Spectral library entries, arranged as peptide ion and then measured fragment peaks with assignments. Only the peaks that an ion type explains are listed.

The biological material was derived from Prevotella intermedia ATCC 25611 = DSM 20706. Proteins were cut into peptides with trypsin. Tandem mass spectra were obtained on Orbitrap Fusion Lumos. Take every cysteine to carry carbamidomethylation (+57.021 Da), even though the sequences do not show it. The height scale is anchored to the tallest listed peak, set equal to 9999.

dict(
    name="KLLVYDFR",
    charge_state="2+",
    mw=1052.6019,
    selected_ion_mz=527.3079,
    mz=[84.080, 86.096, 101.107, 120.080, 136.075, 175.119, 242.186, 322.187, 600.278, 699.347, 812.430, 925.514],
    height=[3552, 2431, 599, 9999, 1843, 1246, 540, 5839, 1328, 2103, 5712, 2717],
    annotation=["imm K-NH3", "imm L/I", "a1", "imm F", "imm Y", "y1", "b2", "y2", "y4", "y5", "y6", "y7"]
)
Confidence: very high, 99%

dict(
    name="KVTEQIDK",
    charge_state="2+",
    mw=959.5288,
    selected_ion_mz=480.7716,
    mz=[84.080, 86.096, 101.071, 101.107, 129.102, 130.086, 147.113, 244.129, 262.140, 359.156, 375.224, 458.225, 472.259, 503.283, 733.373, 814.432, 832.442],
    height=[5385, 1992, 933, 558, 9999, 1348, 1754, 601, 1257, 1174, 694, 422, 748, 547, 3510, 407, 1832],
    annotation=["imm K-NH3", "imm L/I", "imm Q", "a1", "y1-H2O", "y1-NH3", "y1", "y2-H2O", "y2", "TEQ internal", "y3", "VTEQ internal", "p-NH3 2+", "y4", "y6", "b7", "y7"]
)
Confidence: very high, 99%